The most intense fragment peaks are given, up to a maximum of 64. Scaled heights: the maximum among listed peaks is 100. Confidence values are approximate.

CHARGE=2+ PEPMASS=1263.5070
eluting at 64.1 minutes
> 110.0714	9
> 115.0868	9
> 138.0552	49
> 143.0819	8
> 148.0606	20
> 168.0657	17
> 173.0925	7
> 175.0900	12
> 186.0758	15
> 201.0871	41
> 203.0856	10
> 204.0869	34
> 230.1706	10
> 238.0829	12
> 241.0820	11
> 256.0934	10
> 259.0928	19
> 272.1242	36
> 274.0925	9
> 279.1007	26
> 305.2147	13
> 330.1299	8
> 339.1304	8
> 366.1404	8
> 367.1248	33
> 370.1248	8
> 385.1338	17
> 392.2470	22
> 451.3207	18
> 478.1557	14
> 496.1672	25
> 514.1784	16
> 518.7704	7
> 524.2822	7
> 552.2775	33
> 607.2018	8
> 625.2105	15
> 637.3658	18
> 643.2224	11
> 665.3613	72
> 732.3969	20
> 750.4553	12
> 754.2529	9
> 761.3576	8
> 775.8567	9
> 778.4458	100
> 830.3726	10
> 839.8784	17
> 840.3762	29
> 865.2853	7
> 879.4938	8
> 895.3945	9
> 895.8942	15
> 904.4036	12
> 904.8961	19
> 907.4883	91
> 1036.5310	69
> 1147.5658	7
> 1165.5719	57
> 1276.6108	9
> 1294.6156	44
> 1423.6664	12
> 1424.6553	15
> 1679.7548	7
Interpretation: [TMTpro]-SC[Carbamidomethyl]LLEEEEES[Phospho]GEEAAEAME
Match probability: 99%
Modifications: a TMTpro tag on the N-terminus, carbamidomethylation on C2 and phosphorylation on S10
Elemental formula: C92[13C]7H158N21[15N]2O47PS2
Share of listed intensity explained: 59%
Cleavages seen: 11 of 18
Fragment ions: internal-AA-28 at 115.0868; internal-AA at 143.0819; y(1) at 148.0606; internal-EA-28 at 173.0925; internal-AM-28 at 175.0900; internal-EA at 201.0871; internal-AM at 203.0856; internal-EE-18 at 241.0820; internal-EE at 259.0928; internal-EAA at 272.1242; y(2) at 279.1007; tag ion at 305.2147; internal-EEA at 330.1299; b(1) at 392.2470; a(2) at 524.2822; b(2) at 552.2775; a(3) at 637.3658; b(3) at 665.3613; a(4) at 750.4553; b(4) at 778.4458; a(5) at 879.4938; b(5) at 907.4883; b(6) at 1036.5310; b(7)-18 at 1147.5658; b(7) at 1165.5719; b(8)-18 at 1276.6108; b(8) at 1294.6156; b(9) at 1423.6664

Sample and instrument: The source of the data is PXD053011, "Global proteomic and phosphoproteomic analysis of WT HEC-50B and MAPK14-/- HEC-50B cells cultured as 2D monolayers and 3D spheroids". Species: Homo sapiens. Experimental condition: strain: HEC-50B; material: cells; time: 12 days culture; extract: phosphopeptides (Fe-NTA enrichment); mixed conditions: wild type and MAPK14 knockout, 2D monolayer and 3D spheroid; fraction: 2. Digestion: trypsin. Instrument: Orbitrap Exploris 480 (fragmentation by HCD).